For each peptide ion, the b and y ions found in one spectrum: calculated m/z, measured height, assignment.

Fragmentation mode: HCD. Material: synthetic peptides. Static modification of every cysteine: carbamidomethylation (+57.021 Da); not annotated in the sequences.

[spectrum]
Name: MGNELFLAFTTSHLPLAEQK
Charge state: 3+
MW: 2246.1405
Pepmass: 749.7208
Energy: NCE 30
mz=147.113 | intensity=190 | ion=y(1)
mz=189.069 | intensity=180 | ion=b(2)
mz=275.171 | intensity=210 | ion=y(2)
mz=303.112 | intensity=320 | ion=b(3)
mz=404.214 | intensity=60 | ion=y(3)
mz=432.155 | intensity=290 | ion=b(4)
mz=475.251 | intensity=170 | ion=y(4)
mz=545.239 | intensity=60 | ion=b(5)
mz=562.309 | intensity=60 | ion=y(10) 2+
mz=588.335 | intensity=40 | ion=y(5)
mz=612.833 | intensity=110 | ion=y(11) 2+
mz=685.388 | intensity=1000 | ion=y(6)
mz=686.367 | intensity=590 | ion=y(12) 2+
mz=692.307 | intensity=40 | ion=b(6)
mz=721.886 | intensity=560 | ion=y(13) 2+
mz=778.428 | intensity=490 | ion=y(14) 2+
mz=798.472 | intensity=260 | ion=y(7)
mz=851.962 | intensity=820 | ion=y(15) 2+
mz=908.504 | intensity=330 | ion=y(16) 2+
mz=935.531 | intensity=180 | ion=y(8)
mz=973.025 | intensity=130 | ion=y(17) 2+
mz=1022.563 | intensity=170 | ion=y(9)
mz=1058.557 | intensity=210 | ion=y(19) 2+
mz=1123.611 | intensity=160 | ion=y(10)
mz=1224.658 | intensity=270 | ion=y(11)
mz=1371.727 | intensity=210 | ion=y(12)
mz=1442.764 | intensity=160 | ion=y(13)

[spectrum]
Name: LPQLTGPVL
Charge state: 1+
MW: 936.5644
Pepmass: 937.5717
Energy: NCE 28
mz=211.144 | intensity=90 | ion=b(2)
mz=231.170 | intensity=10 | ion=y(2)
mz=328.223 | intensity=280 | ion=y(3)
mz=339.203 | intensity=1000 | ion=b(3)
mz=385.245 | intensity=250 | ion=y(4)
mz=452.287 | intensity=790 | ion=b(4)
mz=486.292 | intensity=330 | ion=y(5)
mz=553.334 | intensity=960 | ion=b(5)
mz=599.376 | intensity=290 | ion=y(6)
mz=610.356 | intensity=700 | ion=b(6)
mz=707.409 | intensity=60 | ion=b(7)
mz=727.435 | intensity=120 | ion=y(7)
mz=806.477 | intensity=760 | ion=b(8)
mz=824.488 | intensity=490 | ion=y(8)

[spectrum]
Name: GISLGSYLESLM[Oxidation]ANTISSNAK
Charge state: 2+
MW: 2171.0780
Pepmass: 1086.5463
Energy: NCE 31
mz=147.113 | intensity=120 | ion=y(1)
mz=171.113 | intensity=190 | ion=b(2)
mz=218.150 | intensity=110 | ion=y(2)
mz=258.145 | intensity=490 | ion=b(3)
mz=332.193 | intensity=130 | ion=y(3)
mz=371.229 | intensity=40 | ion=b(4)
mz=419.225 | intensity=310 | ion=y(4)
mz=428.250 | intensity=40 | ion=b(5)
mz=506.257 | intensity=1000 | ion=y(5)
mz=515.282 | intensity=80 | ion=b(6)
mz=619.341 | intensity=250 | ion=y(6)
mz=678.346 | intensity=140 | ion=b(7)
mz=720.389 | intensity=250 | ion=y(7)
mz=791.430 | intensity=40 | ion=b(8)
mz=834.432 | intensity=340 | ion=y(8)
mz=905.469 | intensity=450 | ion=y(9)
mz=920.472 | intensity=30 | ion=b(9)
mz=1052.504 | intensity=420 | ion=y(10)
mz=1165.588 | intensity=200 | ion=y(11)
mz=1252.620 | intensity=490 | ion=y(12)
mz=1381.663 | intensity=440 | ion=y(13)
mz=1494.747 | intensity=250 | ion=y(14)
mz=1657.810 | intensity=80 | ion=y(15)
mz=1744.842 | intensity=70 | ion=y(16)
mz=1801.864 | intensity=90 | ion=y(17)

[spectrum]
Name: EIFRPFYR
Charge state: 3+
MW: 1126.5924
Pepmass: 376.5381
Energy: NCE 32
mz=175.119 | intensity=220 | ion=y(1)
mz=291.655 | intensity=100 | ion=y(4) 2+
mz=338.182 | intensity=130 | ion=y(2)
mz=369.706 | intensity=500 | ion=y(5) 2+
mz=443.240 | intensity=1000 | ion=y(6) 2+
mz=485.251 | intensity=180 | ion=y(3)
mz=499.782 | intensity=80 | ion=y(7) 2+
mz=582.303 | intensity=740 | ion=y(4)

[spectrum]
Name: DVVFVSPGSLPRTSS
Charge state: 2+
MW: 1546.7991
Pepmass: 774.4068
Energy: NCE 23
mz=215.103 | intensity=120 | ion=b(2)
mz=314.171 | intensity=320 | ion=b(3)
mz=461.239 | intensity=500 | ion=b(4)
mz=494.757 | intensity=100 | ion=y(10) 2+
mz=547.283 | intensity=140 | ion=y(5)
mz=560.308 | intensity=360 | ion=b(5)
mz=617.825 | intensity=110 | ion=y(12) 2+
mz=647.340 | intensity=140 | ion=b(6)
mz=667.359 | intensity=110 | ion=y(13) 2+
mz=744.393 | intensity=150 | ion=b(7)
mz=747.400 | intensity=50 | ion=y(7)
mz=901.474 | intensity=370 | ion=y(9)
mz=988.506 | intensity=1000 | ion=y(10)
mz=1087.574 | intensity=180 | ion=y(11)
mz=1234.643 | intensity=120 | ion=y(12)

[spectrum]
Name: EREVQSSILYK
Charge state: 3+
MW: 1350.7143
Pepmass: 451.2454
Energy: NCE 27
mz=147.113 | intensity=240 | ion=y(1)
mz=212.134 | intensity=20 | ion=y(3) 2+
mz=268.676 | intensity=50 | ion=y(4) 2+
mz=286.151 | intensity=50 | ion=b(2)
mz=310.176 | intensity=550 | ion=y(2)
mz=312.192 | intensity=20 | ion=y(5) 2+
mz=321.664 | intensity=110 | ion=b(5) 2+
mz=355.708 | intensity=40 | ion=y(6) 2+
mz=365.180 | intensity=40 | ion=b(6) 2+
mz=415.194 | intensity=370 | ion=b(3)
mz=423.260 | intensity=660 | ion=y(3)
mz=514.262 | intensity=810 | ion=b(4)
mz=536.344 | intensity=390 | ion=y(4)
mz=623.376 | intensity=390 | ion=y(5)
mz=642.321 | intensity=250 | ion=b(5)
mz=710.408 | intensity=1000 | ion=y(6)
mz=729.353 | intensity=70 | ion=b(6)
mz=816.385 | intensity=90 | ion=b(7)
mz=838.467 | intensity=60 | ion=y(7)
mz=929.469 | intensity=40 | ion=b(8)

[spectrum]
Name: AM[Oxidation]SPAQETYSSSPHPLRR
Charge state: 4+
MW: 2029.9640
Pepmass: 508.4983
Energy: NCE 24
mz=219.080 | intensity=95 | ion=b(2)
mz=400.548 | intensity=95 | ion=y(10) 3+
mz=431.754 | intensity=48 | ion=y(7) 2+
mz=474.202 | intensity=190 | ion=b(5)
mz=475.270 | intensity=238 | ion=y(8) 2+
mz=518.786 | intensity=952 | ion=y(9) 2+
mz=600.318 | intensity=1000 | ion=y(10) 2+
mz=602.260 | intensity=143 | ion=b(6)
mz=604.971 | intensity=95 | ion=y(16) 3+
mz=650.841 | intensity=524 | ion=y(11) 2+
mz=715.363 | intensity=286 | ion=y(12) 2+
mz=731.303 | intensity=95 | ion=b(7)

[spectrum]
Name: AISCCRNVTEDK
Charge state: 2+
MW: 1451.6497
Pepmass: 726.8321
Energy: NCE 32
mz=147.113 | intensity=550 | ion=y(1)
mz=185.128 | intensity=350 | ion=b(2)
mz=262.140 | intensity=1000 | ion=y(2)
mz=272.160 | intensity=90 | ion=b(3)
mz=391.182 | intensity=230 | ion=y(3)
mz=431.687 | intensity=20 | ion=b(7) 2+
mz=432.191 | intensity=10 | ion=b(4)
mz=481.221 | intensity=40 | ion=b(8) 2+
mz=492.230 | intensity=440 | ion=y(4)
mz=511.240 | intensity=20 | ion=y(8) 2+
mz=531.745 | intensity=40 | ion=b(9) 2+
mz=591.255 | intensity=110 | ion=y(9) 2+
mz=596.266 | intensity=20 | ion=b(10) 2+
mz=634.772 | intensity=960 | ion=y(10) 2+
mz=653.779 | intensity=30 | ion=b(11) 2+
mz=691.314 | intensity=200 | ion=y(11) 2+
mz=705.341 | intensity=90 | ion=y(6)
mz=748.323 | intensity=80 | ion=b(6)
mz=861.442 | intensity=30 | ion=y(7)
mz=862.366 | intensity=170 | ion=b(7)
mz=961.434 | intensity=340 | ion=b(8)
mz=1021.473 | intensity=110 | ion=y(8)
mz=1062.482 | intensity=290 | ion=b(9)
mz=1181.504 | intensity=110 | ion=y(9)
mz=1191.525 | intensity=610 | ion=b(10)
mz=1268.536 | intensity=610 | ion=y(10)
mz=1306.551 | intensity=570 | ion=b(11)

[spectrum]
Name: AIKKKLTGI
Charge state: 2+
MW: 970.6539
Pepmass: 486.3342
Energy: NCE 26
mz=132.102 | intensity=30 | ion=y(1)
mz=185.128 | intensity=180 | ion=b(2)
mz=189.123 | intensity=80 | ion=y(2)
mz=290.171 | intensity=100 | ion=y(3)
mz=313.223 | intensity=20 | ion=b(3)
mz=392.276 | intensity=220 | ion=b(7) 2+
mz=394.274 | intensity=1000 | ion=y(7) 2+
mz=403.255 | intensity=30 | ion=y(4)
mz=420.787 | intensity=200 | ion=b(8) 2+
mz=441.318 | intensity=40 | ion=b(4)
mz=450.816 | intensity=260 | ion=y(8) 2+
mz=531.350 | intensity=170 | ion=y(5)
mz=569.413 | intensity=40 | ion=b(5)
mz=659.445 | intensity=450 | ion=y(6)
mz=682.497 | intensity=100 | ion=b(6)
mz=783.545 | intensity=70 | ion=b(7)
mz=787.540 | intensity=650 | ion=y(7)
mz=840.567 | intensity=20 | ion=b(8)

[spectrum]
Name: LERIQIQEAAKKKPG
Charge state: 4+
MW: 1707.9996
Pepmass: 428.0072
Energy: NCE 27
mz=173.092 | intensity=120 | ion=y(2)
mz=243.134 | intensity=20 | ion=b(2)
mz=301.187 | intensity=20 | ion=y(3)
mz=314.711 | intensity=10 | ion=y(6) 2+
mz=320.692 | intensity=40 | ion=b(5) 2+
mz=350.229 | intensity=60 | ion=y(7) 2+
mz=399.235 | intensity=20 | ion=b(3)
mz=414.751 | intensity=40 | ion=y(8) 2+
mz=429.282 | intensity=20 | ion=y(4)
mz=478.780 | intensity=90 | ion=y(9) 2+
mz=489.632 | intensity=230 | ion=y(13) 3+
mz=512.319 | intensity=20 | ion=b(4)
mz=532.646 | intensity=1000 | ion=y(14) 3+
mz=535.322 | intensity=110 | ion=y(10) 2+
mz=557.377 | intensity=20 | ion=y(5)
mz=599.351 | intensity=20 | ion=y(11) 2+
mz=628.414 | intensity=20 | ion=y(6)
mz=640.378 | intensity=70 | ion=b(5)
mz=699.451 | intensity=20 | ion=y(7)
mz=828.494 | intensity=20 | ion=y(8)

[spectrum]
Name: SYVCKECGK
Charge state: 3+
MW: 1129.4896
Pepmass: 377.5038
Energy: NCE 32
mz=147.113 | intensity=620 | ion=y(1)
mz=204.134 | intensity=350 | ion=y(2)
mz=251.103 | intensity=260 | ion=b(2)
mz=311.155 | intensity=80 | ion=y(5) 2+
mz=364.165 | intensity=840 | ion=y(3)
mz=391.170 | intensity=1000 | ion=y(6) 2+
mz=440.704 | intensity=220 | ion=y(7) 2+
mz=493.208 | intensity=790 | ion=y(4)
mz=522.236 | intensity=30 | ion=y(8) 2+
mz=621.302 | intensity=890 | ion=y(5)
mz=781.333 | intensity=740 | ion=y(6)
mz=880.402 | intensity=50 | ion=y(7)

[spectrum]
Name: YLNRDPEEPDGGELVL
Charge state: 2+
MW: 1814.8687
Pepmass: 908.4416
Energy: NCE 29
mz=132.102 | intensity=20 | ion=y(1)
mz=231.170 | intensity=120 | ion=y(2)
mz=277.155 | intensity=50 | ion=b(2)
mz=391.198 | intensity=20 | ion=b(3)
mz=509.235 | intensity=20 | ion=b(8) 2+
mz=547.299 | intensity=80 | ion=b(4)
mz=557.762 | intensity=10 | ion=b(9) 2+
mz=615.275 | intensity=30 | ion=b(10) 2+
mz=643.786 | intensity=70 | ion=b(11) 2+
mz=662.326 | intensity=280 | ion=b(5)
mz=672.297 | intensity=210 | ion=b(12) 2+
mz=736.818 | intensity=470 | ion=b(13) 2+
mz=759.378 | intensity=10 | ion=b(6)
mz=793.360 | intensity=180 | ion=b(14) 2+
mz=799.420 | intensity=140 | ion=y(8)
mz=842.894 | intensity=60 | ion=b(15) 2+
mz=888.421 | intensity=220 | ion=b(7)
mz=928.462 | intensity=10 | ion=y(9)
mz=1017.464 | intensity=1000 | ion=b(8)
mz=1154.558 | intensity=10 | ion=y(11)
mz=1229.543 | intensity=130 | ion=b(10)
mz=1286.565 | intensity=50 | ion=b(11)
mz=1343.586 | intensity=70 | ion=b(12)
mz=1472.629 | intensity=370 | ion=b(13)
mz=1539.729 | intensity=10 | ion=y(14)
mz=1585.713 | intensity=130 | ion=b(14)

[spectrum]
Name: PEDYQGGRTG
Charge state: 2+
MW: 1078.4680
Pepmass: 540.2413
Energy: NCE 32
mz=227.103 | intensity=350 | ion=b(2)
mz=342.130 | intensity=450 | ion=b(3)
mz=447.231 | intensity=540 | ion=y(5)
mz=575.290 | intensity=320 | ion=y(6)
mz=738.353 | intensity=350 | ion=y(7)
mz=853.380 | intensity=1000 | ion=y(8)
mz=982.422 | intensity=670 | ion=y(9)

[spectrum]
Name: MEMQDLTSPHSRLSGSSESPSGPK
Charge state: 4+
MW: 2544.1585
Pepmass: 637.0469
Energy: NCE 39
mz=147.113 | intensity=400 | ion=y(1)
mz=244.166 | intensity=785 | ion=y(2)
mz=261.090 | intensity=923 | ion=b(2)
mz=301.187 | intensity=631 | ion=y(3)
mz=388.219 | intensity=231 | ion=y(4)
mz=485.272 | intensity=923 | ion=y(5)
mz=504.918 | intensity=138 | ion=y(15) 3+
mz=537.269 | intensity=185 | ion=y(16) 3+
mz=572.304 | intensity=446 | ion=y(6)
mz=688.344 | intensity=338 | ion=y(14) 2+
mz=701.346 | intensity=185 | ion=y(7)
mz=756.874 | intensity=323 | ion=y(15) 2+
mz=788.378 | intensity=200 | ion=y(8)
mz=805.400 | intensity=1000 | ion=y(16) 2+
mz=848.916 | intensity=446 | ion=y(17) 2+
mz=875.411 | intensity=123 | ion=y(9)
mz=899.440 | intensity=662 | ion=y(18) 2+
mz=932.432 | intensity=169 | ion=y(10)
mz=955.982 | intensity=261 | ion=y(19) 2+
mz=1013.495 | intensity=246 | ion=y(20) 2+
mz=1019.464 | intensity=92 | ion=y(11)
mz=1132.548 | intensity=108 | ion=y(12)
mz=1375.681 | intensity=77 | ion=y(14)